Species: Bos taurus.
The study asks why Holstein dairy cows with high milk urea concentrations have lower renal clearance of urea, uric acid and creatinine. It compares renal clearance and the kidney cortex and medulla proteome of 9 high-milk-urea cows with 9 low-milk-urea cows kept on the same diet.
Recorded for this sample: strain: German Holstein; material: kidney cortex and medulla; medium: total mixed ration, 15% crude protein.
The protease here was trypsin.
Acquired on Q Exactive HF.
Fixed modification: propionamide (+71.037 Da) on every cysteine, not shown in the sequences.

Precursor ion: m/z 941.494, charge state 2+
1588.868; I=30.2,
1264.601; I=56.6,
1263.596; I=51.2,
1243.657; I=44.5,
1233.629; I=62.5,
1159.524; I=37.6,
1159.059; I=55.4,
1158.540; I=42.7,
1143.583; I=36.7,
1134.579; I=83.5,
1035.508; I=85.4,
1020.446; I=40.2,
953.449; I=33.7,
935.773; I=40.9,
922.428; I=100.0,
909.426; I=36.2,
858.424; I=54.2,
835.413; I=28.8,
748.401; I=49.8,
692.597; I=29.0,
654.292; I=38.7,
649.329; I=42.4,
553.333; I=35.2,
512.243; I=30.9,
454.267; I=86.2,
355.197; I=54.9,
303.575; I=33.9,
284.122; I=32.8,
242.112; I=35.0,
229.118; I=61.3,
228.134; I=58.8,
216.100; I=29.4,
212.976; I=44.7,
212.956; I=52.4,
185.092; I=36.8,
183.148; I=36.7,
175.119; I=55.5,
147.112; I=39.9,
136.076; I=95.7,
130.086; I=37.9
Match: FFPSGLVVLSGGM(+15.99)DAQLK (good, 90%)
Monoisotopic mass: 1880.9706 Da
Matched intensity: 36%
Cleavages seen: 5 of 17
Assignments:
147.112  y1
922.428  y9
1035.508  y10
1134.579  y11
649.329  b6
748.401  b7
130.086  y1-NH3
858.424  y9-CH4SO
242.112  int. PSG
355.197  int. PSGL
454.267  int. PSGLV
553.333  int. PSGLVV